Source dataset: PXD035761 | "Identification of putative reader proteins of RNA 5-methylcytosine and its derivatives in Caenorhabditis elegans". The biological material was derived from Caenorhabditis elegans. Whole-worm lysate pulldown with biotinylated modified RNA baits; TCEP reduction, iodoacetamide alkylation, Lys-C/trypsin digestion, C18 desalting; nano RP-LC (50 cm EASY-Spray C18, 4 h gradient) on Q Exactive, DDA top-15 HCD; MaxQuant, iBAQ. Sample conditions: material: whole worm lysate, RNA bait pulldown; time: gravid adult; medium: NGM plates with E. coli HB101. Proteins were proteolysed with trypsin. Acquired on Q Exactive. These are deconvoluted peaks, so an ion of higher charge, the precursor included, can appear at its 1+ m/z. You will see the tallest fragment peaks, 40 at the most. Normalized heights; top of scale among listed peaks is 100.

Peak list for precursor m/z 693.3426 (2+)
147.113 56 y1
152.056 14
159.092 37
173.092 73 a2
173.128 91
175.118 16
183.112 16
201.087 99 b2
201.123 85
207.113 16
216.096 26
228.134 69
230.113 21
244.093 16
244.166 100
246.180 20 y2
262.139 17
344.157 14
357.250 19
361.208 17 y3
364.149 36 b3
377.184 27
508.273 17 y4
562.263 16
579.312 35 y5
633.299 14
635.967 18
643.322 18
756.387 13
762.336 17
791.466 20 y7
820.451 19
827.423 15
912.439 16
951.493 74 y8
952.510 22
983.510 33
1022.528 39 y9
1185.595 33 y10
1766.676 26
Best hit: AEYAC(cam)VLAFDVK - 99%
Theoretical neutral mass: 1384.6697 Da
Intensity explained: 39%
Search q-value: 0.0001
Source protein: Eukaryotic translation initiation factor 5B (iffb-1, G5EGT7)
Location: 883-894
Measured neutral mass: 1384.671 Da
Residues whose order the peaks leave open: A1-E2, V6-L7